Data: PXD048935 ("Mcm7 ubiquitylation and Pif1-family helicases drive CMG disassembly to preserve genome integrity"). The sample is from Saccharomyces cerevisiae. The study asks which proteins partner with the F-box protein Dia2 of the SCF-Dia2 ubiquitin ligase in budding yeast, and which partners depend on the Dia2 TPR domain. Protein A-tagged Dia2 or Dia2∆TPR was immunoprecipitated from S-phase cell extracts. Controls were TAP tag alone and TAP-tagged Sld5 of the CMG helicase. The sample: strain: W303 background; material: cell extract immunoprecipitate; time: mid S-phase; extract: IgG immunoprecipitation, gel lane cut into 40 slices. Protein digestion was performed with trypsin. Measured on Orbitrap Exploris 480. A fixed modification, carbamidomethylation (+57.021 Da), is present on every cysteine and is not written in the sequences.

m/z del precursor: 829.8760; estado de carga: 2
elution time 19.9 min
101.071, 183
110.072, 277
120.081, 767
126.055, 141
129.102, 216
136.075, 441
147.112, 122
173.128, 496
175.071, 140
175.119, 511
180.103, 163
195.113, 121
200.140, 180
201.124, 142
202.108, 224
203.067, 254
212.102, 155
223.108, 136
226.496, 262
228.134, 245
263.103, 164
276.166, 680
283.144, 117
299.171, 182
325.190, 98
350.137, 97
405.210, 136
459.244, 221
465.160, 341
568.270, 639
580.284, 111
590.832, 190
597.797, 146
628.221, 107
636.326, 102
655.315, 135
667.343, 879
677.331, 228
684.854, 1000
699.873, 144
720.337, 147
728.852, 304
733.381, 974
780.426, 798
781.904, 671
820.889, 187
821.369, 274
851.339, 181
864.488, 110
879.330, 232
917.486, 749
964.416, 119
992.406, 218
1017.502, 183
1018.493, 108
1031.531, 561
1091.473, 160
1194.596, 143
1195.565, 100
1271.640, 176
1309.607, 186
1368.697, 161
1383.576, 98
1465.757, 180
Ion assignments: 175.119 -> y1 | 276.166 -> y2 | 405.210 -> y3 | 568.270 -> y4 | 667.343 -> y5 | 780.426 -> y6 | 917.486 -> y7 | 459.244 -> y7^2 | 1031.531 -> y8 | 1194.596 -> y9 | 597.797 -> y9^2 | 1309.607 -> y10 | 655.315 -> y10^2 | 728.852 -> y11^2 | 203.067 -> b2 | 350.137 -> b3 | 465.160 -> b4 | 628.221 -> b5 | 879.330 -> b7 | 992.406 -> b8 | 1091.473 -> b9 | 1383.576 -> b11 | 720.337 -> y11-NH3^2 | 175.071 -> a2 | 964.416 -> a8 | 821.369 -> precursor-NH3^2 | 263.103 -> int DF | 110.072 -> imm. H | 120.081 -> imm. F | 136.075 -> imm. Y
Top hit: SDFDYNHLVYETR (0.99)
Modified residues: none; Molecular formula: C74H103N19O25; Monoisotopic mass: 1657.7372 Da; Error: +0.1 ppm; Share of listed intensity explained: 55%; Protein match: Elongator complex protein 1 (IKI3, Q06706); Organism: Saccharomyces cerevisiae; Observed mass: 1657.737 Da; Residues whose order the peaks leave open: S1-D2